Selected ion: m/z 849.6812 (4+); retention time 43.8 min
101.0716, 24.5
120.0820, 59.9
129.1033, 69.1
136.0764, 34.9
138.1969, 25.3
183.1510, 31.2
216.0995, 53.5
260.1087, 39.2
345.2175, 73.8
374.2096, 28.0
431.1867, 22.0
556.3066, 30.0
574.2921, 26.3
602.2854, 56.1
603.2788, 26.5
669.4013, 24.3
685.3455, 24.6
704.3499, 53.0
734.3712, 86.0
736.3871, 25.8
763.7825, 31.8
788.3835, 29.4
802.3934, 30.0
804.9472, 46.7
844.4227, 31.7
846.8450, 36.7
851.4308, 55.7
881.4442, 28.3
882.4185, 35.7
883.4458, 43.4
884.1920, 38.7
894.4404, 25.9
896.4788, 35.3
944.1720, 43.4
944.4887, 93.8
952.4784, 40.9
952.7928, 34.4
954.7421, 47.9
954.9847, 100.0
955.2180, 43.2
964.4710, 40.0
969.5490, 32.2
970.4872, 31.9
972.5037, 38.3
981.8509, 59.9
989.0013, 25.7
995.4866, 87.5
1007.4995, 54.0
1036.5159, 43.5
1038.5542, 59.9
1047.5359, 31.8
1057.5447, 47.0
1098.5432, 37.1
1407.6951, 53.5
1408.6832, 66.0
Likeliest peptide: MQWGVPGTLVLSPIYTSSAPDSLNFSSSGAPTK
Conf.: highly likely
Modifications: none; Precursor error: +5.9 ppm; Share of listed intensity explained: 36%; Bonds covered: 8 of 32; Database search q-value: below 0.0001; From protein: Carboxypeptidase, regulatory domain protein (DEACI_0243, A0A8S0XUP0); Residues: 458-490; Observed mass: 3394.696 Da; Stretches of unproven order: M1-Q2, W3-V5, P6-L9, V10-A19, P20-L23, S26-A30, P31-K33
Explained peaks: 345.2175 is y3 | 734.3712 is y8 | 881.4442 is y9 | 995.4866 is y10 | 1407.6951 is y14 | 704.3499 is y14++ | 260.1087 is b2 | 602.2854 is b5 | 970.4872 is b9 | 129.1033 is y1-H2O | 1098.5432 is y22-H2O++ | 952.4784 is b9-H2O | 216.0995 is internal-SGA | 374.2096 is internal-PIY | 101.0716 is immonium Q | 120.0820 is immonium F | 136.0764 is immonium Y

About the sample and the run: This one is from Acididesulfobacillus acetoxydans. Recorded for this sample: strain: DSM 29876; material: cells; medium: anoxic basal medium with glycerol and yeast extract; time: mid-exponential phase; treatment: nitrate as electron acceptor (20 mM nitrate). Protease: trypsin. Precursors were fragmented using HCD; instrument: Orbitrap Exploris 480.